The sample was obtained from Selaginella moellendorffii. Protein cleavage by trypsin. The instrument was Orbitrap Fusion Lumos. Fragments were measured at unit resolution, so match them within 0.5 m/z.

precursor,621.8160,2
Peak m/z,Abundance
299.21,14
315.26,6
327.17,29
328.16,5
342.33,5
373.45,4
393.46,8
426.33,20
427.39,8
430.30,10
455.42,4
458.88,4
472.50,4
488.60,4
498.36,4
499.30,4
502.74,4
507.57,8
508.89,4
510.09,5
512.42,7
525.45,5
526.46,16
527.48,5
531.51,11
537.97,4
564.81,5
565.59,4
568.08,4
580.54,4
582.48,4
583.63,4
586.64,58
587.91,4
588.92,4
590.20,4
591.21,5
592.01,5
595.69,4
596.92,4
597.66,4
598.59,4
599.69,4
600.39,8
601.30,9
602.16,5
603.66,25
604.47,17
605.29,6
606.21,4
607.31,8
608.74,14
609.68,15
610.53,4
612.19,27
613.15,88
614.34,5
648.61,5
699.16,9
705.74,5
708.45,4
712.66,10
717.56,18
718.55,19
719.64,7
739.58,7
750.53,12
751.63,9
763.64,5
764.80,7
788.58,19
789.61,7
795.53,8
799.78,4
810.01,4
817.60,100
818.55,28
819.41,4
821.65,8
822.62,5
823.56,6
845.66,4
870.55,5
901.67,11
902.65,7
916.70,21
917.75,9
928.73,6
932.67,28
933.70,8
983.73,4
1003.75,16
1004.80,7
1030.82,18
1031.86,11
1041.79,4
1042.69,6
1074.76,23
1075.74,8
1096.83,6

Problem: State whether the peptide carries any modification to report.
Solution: No, none.

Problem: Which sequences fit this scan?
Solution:
1. APAADVDDDILK, 0.99

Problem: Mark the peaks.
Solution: y3 = 373.45; y4 = 488.60; y5 = 603.66; y6 = 718.55; y7 = 817.60; y8 = 932.67; y9 = 1003.75; y10 = 1074.76; y11++ = 586.64; b5 = 426.33; b6 = 525.45; b9 = 870.55; precursor-H2O++ = 613.15; b5 isotope = 427.39; y6 isotope = 719.64; y7 isotope = 818.55; y8 isotope = 933.70; y9 isotope = 1004.80; y10 isotope = 1075.74

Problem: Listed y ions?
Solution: y3, y4, y5, y6, y7, y8, y9, y10 and y11.

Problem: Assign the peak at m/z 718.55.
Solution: At m/z 718.55 the ion is y6, which denotes the last 6 residues (DDDILK), charge 1+.

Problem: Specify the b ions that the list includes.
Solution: b5, b6 and b9.